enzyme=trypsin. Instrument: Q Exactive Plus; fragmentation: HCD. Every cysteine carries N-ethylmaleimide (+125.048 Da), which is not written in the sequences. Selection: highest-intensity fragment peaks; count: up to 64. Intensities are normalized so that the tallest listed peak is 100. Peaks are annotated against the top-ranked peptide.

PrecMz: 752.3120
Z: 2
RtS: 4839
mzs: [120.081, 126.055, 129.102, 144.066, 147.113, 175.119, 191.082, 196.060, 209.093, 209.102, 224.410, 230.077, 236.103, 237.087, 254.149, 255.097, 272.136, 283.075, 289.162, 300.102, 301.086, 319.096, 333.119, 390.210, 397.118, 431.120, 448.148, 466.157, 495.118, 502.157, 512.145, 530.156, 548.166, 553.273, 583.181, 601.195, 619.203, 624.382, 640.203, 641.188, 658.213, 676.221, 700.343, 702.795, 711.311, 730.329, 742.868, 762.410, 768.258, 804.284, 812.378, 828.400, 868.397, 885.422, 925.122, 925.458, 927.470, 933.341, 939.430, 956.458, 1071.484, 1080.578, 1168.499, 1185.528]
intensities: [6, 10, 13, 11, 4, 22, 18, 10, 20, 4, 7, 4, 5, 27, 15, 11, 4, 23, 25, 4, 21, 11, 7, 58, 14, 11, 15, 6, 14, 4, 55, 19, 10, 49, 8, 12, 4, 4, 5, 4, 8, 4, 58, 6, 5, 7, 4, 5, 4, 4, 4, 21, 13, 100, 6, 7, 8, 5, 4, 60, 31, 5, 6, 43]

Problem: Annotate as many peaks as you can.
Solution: 120.081 [immonium F], 144.066 [a1], 175.119 [y1], 230.077 [int ND], 255.097 [b2-CH4SO], 272.136 [y2-NH3], 289.162 [y2], 301.086 [b2-H2O], 319.096 [b2], 390.210 [y3], 448.148 [int M(+15.99)NDA], 530.156 [b4-H2O], 548.166 [b4], 553.273 [y4], 601.195 [b5-H2O], 619.203 [b5], 658.213 [b6-H2O], 676.221 [b6], 700.343 [y5], 804.284 [b7], 828.400 [y6], 868.397 [y7-NH3], 885.422 [y7], 933.341 [b8-H2O], 939.430 [y8-NH3], 956.458 [y8], 1071.484 [y9], 1168.499 [y10-NH3], 1185.528 [y10]

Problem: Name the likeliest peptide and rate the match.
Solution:
#1 (+42.01)-EM(+15.99)NDAGQFYTNR - probable

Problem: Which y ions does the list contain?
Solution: y1, y2, y3, y4, y5, y6, y7, y8, y9 and y10.

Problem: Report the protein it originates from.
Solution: Adenylyl cyclase-associated protein (capt, Q9VPX6), residues 474 to 485.

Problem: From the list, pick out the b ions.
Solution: b2, b4, b5, b6 and b7.